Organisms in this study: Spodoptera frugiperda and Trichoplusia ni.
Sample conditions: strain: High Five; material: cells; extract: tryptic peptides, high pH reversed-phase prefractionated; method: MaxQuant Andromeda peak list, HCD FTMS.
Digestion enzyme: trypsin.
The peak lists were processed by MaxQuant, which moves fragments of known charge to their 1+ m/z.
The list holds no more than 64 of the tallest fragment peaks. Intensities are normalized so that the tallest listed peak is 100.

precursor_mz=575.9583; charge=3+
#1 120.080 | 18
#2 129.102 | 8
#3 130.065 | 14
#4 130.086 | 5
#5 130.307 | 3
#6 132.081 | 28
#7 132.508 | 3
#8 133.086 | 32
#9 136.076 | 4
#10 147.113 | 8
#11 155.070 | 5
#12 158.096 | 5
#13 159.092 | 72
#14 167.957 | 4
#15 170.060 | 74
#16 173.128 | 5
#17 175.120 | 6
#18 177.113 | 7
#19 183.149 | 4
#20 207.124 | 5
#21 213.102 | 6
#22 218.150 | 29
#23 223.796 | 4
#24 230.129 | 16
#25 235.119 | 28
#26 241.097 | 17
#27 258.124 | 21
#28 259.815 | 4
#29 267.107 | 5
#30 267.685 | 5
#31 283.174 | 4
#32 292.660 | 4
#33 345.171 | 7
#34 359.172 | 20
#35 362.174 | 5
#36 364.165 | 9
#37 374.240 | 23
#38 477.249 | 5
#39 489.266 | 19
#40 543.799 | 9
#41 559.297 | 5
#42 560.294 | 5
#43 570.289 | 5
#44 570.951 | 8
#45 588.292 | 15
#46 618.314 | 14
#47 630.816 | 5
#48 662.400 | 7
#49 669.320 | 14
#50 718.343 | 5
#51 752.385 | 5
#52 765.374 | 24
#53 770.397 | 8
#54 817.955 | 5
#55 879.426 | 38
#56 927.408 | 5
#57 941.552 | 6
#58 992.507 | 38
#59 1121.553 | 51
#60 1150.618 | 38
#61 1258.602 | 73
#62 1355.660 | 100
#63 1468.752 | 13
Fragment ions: [(120.080, "Imm-F"), (129.102, "y1-H2O"), (130.086, "y1-NH3"), (147.113, "y1"), (159.092, "Imm-W"), (207.124, "internal PH-CO"), (218.150, "y2"), (230.129, "a2"), (235.119, "internal PH"), (258.124, "b2"), (267.107, "internal HE"), (364.165, "internal PHE"), (374.240, "y4"), (477.249, "internal LPHE"), (489.266, "y5"), (570.289, "p-NH3^3"), (618.314, "y6"), (669.320, "y12-H2O^2"), (765.374, "y7"), (770.397, "y14^2"), (879.426, "y8"), (992.507, "y9"), (1121.553, "y10"), (1258.602, "y11"), (1355.660, "y12"), (1468.752, "y13")]
Assignment: WALPHELNFEDGVAK (confidence 0.99)
Monoisotopic mass: 1724.8522 Da; Intensity explained: 63%; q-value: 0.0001; Source protein: Sodium- and chloride-dependent glycine transporter 1 (LOC113498019, A0A7E5VZB9); Position in protein: 477-491; Measured neutral mass: 1724.853 Da